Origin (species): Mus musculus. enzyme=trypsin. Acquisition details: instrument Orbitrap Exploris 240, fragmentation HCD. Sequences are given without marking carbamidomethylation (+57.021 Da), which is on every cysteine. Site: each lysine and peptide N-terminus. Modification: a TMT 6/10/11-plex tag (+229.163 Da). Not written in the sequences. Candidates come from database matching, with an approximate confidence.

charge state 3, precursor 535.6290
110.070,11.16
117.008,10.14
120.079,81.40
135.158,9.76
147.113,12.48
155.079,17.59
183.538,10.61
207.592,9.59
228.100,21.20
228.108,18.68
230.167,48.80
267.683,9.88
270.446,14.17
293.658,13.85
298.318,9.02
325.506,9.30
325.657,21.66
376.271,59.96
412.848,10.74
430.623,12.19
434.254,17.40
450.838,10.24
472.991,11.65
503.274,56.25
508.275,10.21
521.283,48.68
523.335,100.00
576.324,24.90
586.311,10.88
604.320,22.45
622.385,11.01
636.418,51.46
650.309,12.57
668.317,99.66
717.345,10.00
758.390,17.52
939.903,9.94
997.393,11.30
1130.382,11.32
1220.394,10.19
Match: GFSM(ox)PGFLFK
How sure: very strong
Not ruled out: n/a
Bond coverage: 6 of 9
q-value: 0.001
From protein: Triple functional domain protein (Trio, Q0KL02)
Organism: Mus musculus
Neutral mass: 1603.865 Da
Residues the ladder does not order: G1-F2, P5-F7
Labelled peaks: 120.079 -> immonium F, 155.079 -> internal PG, 230.167 -> tag ion, 376.271 -> y1, 434.254 -> b2, 503.274 -> b3-H2O, 521.283 -> b3, 523.335 -> y2, 586.311 -> y8++, 604.320 -> b4-CH4SO, 636.418 -> y3, 650.309 -> b4-H2O, 668.317 -> b4, 758.390 -> b6-CH4SO